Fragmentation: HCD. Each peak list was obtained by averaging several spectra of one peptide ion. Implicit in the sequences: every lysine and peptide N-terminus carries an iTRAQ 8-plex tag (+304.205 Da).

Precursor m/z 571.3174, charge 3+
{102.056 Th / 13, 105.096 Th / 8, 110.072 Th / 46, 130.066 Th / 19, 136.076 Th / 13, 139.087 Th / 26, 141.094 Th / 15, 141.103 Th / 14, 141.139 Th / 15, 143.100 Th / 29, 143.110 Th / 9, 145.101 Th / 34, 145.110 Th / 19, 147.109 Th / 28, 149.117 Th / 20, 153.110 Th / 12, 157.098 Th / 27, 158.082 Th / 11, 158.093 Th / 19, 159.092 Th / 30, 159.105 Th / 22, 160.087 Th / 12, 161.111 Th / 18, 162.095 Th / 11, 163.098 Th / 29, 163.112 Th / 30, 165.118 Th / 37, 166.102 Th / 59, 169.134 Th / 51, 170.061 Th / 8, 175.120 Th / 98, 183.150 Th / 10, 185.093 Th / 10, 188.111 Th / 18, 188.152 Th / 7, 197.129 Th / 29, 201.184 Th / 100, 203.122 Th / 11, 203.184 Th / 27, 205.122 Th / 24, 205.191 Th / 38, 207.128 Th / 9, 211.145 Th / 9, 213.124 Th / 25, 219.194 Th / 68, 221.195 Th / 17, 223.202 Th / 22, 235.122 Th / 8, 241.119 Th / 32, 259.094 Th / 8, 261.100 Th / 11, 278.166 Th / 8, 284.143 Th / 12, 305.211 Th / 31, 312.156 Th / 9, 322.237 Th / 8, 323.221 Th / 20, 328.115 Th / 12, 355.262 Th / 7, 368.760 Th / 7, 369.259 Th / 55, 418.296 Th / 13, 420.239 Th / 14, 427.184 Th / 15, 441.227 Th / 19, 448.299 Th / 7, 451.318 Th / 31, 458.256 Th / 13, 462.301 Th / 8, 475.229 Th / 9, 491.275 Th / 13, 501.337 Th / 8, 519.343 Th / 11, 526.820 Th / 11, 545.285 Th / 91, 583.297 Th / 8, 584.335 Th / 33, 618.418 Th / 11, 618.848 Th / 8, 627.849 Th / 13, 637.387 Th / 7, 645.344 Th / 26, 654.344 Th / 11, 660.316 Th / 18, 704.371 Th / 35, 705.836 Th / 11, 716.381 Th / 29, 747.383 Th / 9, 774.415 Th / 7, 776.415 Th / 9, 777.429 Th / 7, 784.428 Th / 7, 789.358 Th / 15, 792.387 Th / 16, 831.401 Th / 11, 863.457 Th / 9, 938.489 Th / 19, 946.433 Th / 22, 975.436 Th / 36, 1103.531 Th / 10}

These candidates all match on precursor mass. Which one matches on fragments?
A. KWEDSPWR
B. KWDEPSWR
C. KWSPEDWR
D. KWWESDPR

The peptide is KWEDSPWR (A).

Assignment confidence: almost certain
Fragment matches: {"102.06": "immonium E", "158.09": "y1-NH3", "159.09": "immonium W", "175.12": "y1", "305.21": "cleaved tag", "369.26": "b1^2", "441.23": "y3-NH3", "458.26": "y3", "462.30": "b2^2", "526.82": "b3^2", "545.29": "y4", "584.34": "b4^2", "618.85": "b5-H2O^2", "627.85": "b5^2", "660.32": "y5", "789.36": "y6", "975.44": "y7"}